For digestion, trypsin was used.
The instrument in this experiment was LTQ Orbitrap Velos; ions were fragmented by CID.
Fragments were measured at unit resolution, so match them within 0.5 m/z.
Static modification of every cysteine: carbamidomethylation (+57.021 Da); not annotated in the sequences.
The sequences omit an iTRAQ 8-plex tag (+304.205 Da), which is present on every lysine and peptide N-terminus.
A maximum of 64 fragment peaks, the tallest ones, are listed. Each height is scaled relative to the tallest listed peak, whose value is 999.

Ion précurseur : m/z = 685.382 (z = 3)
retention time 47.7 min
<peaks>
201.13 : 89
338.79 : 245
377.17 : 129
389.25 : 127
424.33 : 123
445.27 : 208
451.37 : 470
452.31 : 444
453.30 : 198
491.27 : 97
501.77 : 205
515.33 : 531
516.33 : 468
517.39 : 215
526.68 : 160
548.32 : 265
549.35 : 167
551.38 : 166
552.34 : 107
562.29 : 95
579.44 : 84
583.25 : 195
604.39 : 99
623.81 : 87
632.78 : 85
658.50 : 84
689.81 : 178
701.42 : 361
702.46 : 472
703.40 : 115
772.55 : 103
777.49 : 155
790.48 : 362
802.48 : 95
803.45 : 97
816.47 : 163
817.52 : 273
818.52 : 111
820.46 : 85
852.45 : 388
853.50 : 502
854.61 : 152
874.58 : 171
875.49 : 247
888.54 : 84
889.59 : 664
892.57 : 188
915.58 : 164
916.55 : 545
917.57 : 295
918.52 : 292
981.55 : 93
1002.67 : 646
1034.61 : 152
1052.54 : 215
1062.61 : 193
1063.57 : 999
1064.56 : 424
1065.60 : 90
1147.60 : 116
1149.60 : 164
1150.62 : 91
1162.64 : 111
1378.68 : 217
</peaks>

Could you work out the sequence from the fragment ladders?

Converting the precursor at m/z 685.382 (3+) to neutral mass gives 2053.124 Da.

For the y series, read from the C-terminus and start from water plus a proton (19.018):
y1 451.37: +432.35 = K(+304.21)
y2 579.44: +128.07 = Q
y4 777.49: +198.05 = a gap that fits P + T, or V + V (order open)
y5 892.57: +115.08 = D
y6 1052.54: +159.97 = C(+57.02)
Delta (MH+ - last y): 1001.59 = an unread stretch

The b series is read from the N-terminus and starts from a proton (1.007):
b? 491.27: +490.26 = a gap that fits W, or A + D, or E + G, or S + V, after taking off the terminal +304.21 (order open)
b? 604.39: +113.12 = L/I
b? 790.48: +186.09 = a gap that fits W, or A + D, or E + G, or S + V (order open)
b? 889.59: +99.11 = V
b? 1002.67: +113.08 = L/I
b? 1162.64: +159.97 = C(+57.02)
b? 1378.68: +216.04 = a gap that fits D + T, or E + S (order open)
Subtract the last b ion from the whole peptide (MH+, less water): 657.44 = an unread stretch

The complement of y 777.49 lies 101.03 from b 1378.68: T
The complement of y 579.44 lies 97.02 from b 1378.68: P

Sequence with mass gaps: [490.26]L[186.09]VLCDTPQK. Each L may be isoleucine.

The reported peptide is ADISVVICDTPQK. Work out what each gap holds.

Gap 490.26 -> [+304.2054]-AD (490.269)
Gap 186.09 -> SV (186.100)
The whole peptide comes to 2053.134 Da, against 2053.124 measured.

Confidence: very strong, 99%
Ions assigned: 889.59 = b6, 1002.67 = b7, 451.37 = y1, 790.48 = b5, 875.49 = y5-NH3, 338.79 = y3^2, 1378.68 = b10, 1052.54 = y6, 445.27 = b6^2, 501.77 = b7^2, 583.25 = y7^2, 892.57 = y5, 689.81 = b10^2, 874.58 = y5-H2O, 526.68 = y6^2, 777.49 = y4, 389.25 = y4^2, 1147.60 = y7-H2O, 1162.64 = b8, 772.55 = b5-H2O, 604.39 = b3, 491.27 = b2, 802.48 = b12^2, 632.78 = y8^2, 658.50 = y3-H2O, 579.44 = y2